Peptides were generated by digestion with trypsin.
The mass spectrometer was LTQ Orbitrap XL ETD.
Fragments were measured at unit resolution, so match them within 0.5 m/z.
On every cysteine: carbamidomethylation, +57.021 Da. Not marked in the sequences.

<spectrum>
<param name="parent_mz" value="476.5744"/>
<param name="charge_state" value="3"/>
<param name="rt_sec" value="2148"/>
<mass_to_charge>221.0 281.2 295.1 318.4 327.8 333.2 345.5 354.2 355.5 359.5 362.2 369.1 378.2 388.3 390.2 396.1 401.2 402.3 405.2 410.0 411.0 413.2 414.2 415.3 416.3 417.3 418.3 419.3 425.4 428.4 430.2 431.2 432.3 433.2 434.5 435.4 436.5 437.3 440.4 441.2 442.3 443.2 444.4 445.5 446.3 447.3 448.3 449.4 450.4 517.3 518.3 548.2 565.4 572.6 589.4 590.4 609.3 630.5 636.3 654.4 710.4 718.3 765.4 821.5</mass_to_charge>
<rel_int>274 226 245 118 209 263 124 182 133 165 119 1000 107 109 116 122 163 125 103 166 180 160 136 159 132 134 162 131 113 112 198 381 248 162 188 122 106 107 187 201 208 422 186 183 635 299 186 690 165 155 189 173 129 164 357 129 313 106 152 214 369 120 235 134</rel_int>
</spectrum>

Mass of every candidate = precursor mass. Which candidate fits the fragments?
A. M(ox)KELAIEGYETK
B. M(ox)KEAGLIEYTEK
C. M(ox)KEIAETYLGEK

C = M(ox)KEIAETYLGEK.

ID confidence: 99%
Fragment annotation:
y(3): 333.2
y(4): 446.3
y(5): 609.3
y(6): 710.4
b(3): 405.2
b(4): 518.3
b(5): 589.4
b(6): 718.3
b(9)++: 548.2
b(5) isotope: 590.4